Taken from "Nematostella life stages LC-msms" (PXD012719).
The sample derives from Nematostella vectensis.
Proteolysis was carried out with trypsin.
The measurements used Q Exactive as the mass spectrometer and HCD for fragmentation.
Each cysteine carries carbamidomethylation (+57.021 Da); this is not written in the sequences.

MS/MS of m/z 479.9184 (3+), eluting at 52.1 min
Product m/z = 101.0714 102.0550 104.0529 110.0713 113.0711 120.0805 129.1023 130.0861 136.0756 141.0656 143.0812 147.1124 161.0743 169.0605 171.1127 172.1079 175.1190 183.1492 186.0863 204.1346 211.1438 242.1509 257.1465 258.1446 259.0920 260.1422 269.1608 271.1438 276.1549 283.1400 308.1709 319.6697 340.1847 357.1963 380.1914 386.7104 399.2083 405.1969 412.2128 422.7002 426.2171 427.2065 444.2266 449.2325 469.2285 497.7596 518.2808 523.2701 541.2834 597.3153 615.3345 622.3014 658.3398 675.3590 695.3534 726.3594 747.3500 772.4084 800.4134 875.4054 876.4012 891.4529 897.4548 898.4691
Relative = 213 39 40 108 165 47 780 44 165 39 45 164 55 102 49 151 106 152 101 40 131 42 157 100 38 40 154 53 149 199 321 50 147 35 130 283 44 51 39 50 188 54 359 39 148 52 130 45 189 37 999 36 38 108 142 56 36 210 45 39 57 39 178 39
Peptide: KMPSPPGQPLEEK
Estimated probability: 0.99
Calculated mass: 1436.7334 Da; Mass error: +0.0 ppm; Bond coverage: 11 of 12; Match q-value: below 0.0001; Measured neutral mass: 1436.733 Da
Identified fragments:
101.07 immonium Q
102.06 immonium E
104.05 immonium M
129.10 y1-H2O
130.09 y1-NH3
147.11 y1
183.15 int(PL-CO)
186.09 int(GQ)
211.14 int(PL)
258.14 y2-H2O
259.09 int(EE)
260.14 b2
271.14 b5²⁺
276.15 y2
283.14 int(PGQ)
308.17 y5²⁺
319.67 b6²⁺
340.18 int(PLE)
357.20 b3
380.19 int(PPGQ)
405.20 y3
412.21 b8²⁺
426.22 b4-H2O
444.23 b4
449.23 y8²⁺
469.23 int(PLEE)
497.76 y9²⁺
518.28 y4
523.27 b5-H2O
541.28 b5
615.33 y5
695.35 b7
726.36 y6-NH3
800.41 y7